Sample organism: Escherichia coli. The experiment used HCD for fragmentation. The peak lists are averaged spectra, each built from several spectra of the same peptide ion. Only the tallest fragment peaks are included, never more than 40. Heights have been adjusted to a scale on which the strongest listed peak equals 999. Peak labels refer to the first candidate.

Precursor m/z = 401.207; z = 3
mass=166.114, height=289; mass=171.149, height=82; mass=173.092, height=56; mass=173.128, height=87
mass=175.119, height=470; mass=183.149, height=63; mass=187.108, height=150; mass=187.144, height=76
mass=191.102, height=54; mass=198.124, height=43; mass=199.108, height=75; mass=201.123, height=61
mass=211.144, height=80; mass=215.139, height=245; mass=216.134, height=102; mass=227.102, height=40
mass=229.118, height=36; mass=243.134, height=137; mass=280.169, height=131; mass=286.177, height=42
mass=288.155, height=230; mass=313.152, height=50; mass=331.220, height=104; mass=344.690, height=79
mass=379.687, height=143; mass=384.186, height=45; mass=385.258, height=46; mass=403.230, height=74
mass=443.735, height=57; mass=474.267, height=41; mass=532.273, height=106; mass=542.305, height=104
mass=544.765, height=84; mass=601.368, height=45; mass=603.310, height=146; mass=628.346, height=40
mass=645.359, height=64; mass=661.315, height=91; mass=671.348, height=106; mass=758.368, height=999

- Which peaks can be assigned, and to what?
  m/z 175.119: y(1)+ +R
m/z 403.230: y(3)+ +LD
m/z 532.273: y(4)+ +E
m/z 661.315: y(5)+ +E
m/z 758.368: y(6)+ +P
m/z 379.687: y(6)++
m/z 443.735: y(7)++ +K
m/z 544.765: y(9)++ +DS
m/z 229.118: b(2)+ +ID
m/z 201.123: a(2)+
m/z 288.155: a(3)+
m/z 198.124: SK-H2O internal
m/z 199.108: PE-CO internal
m/z 215.139: EL-CO internal
m/z 216.134: SK internal
m/z 227.102: PE internal
m/z 243.134: EL internal

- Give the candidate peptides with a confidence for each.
  1. IDSKPEELDR | confident, 99%

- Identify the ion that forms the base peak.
  m/z 758.368 represents y(6)+, namely the last 6 residues (PEELDR), charge 1+.

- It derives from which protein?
  Chaperone protein ClpB (clpB, P63284), residues 405 to 414.